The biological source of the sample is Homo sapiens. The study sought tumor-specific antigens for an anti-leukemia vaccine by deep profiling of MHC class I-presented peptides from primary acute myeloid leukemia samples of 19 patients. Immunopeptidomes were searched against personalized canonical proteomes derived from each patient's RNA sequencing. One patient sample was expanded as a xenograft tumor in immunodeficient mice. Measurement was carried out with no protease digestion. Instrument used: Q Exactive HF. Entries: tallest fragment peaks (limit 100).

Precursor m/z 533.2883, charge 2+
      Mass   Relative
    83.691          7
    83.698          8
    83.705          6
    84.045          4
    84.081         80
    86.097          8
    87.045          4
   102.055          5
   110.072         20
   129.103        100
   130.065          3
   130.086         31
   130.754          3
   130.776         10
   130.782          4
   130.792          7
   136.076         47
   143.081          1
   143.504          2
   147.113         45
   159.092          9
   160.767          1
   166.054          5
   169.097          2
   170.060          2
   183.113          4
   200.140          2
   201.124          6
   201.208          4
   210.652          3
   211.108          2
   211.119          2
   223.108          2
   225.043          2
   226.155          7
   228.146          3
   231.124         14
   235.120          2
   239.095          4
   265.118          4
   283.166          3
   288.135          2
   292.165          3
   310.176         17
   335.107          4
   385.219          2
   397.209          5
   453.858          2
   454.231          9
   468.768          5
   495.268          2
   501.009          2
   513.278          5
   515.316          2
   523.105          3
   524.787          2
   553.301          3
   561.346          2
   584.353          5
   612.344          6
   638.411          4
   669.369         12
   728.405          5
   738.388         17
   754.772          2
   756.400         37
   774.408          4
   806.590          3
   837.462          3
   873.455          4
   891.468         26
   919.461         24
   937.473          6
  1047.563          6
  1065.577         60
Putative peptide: EVRQVGSYK, probability 0.99
Theoretical neutral mass: 1064.5615 Da
Error: +0.6 ppm
Explained intensity: 74%
Backbone bonds with an ion: 8 of 8
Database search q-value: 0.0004
Stretches of unproven order: none
Fragment annotation: y1-H2O at 129.103; imm K-NH3 at 84.081; precursor at 1065.577; imm Y at 136.076; y1 at 147.113; b7 at 756.400; y1-NH3 at 130.086; a8 at 891.468; b8 at 919.461; b7-H2O at 738.388; y2 at 310.176; b6 at 669.369; y4 at 454.231; a2 at 201.124; b5 at 612.344; y8^2+ at 468.768; a7 at 728.405; b4 at 513.278; y3 at 397.209; a1 at 102.055; a5 at 584.353; imm E-H2O at 84.045; y7 at 837.462; y5 at 553.301; y2-H2O at 292.165; b4-H2O at 495.268; b2-H2O at 211.108; b3 at 385.219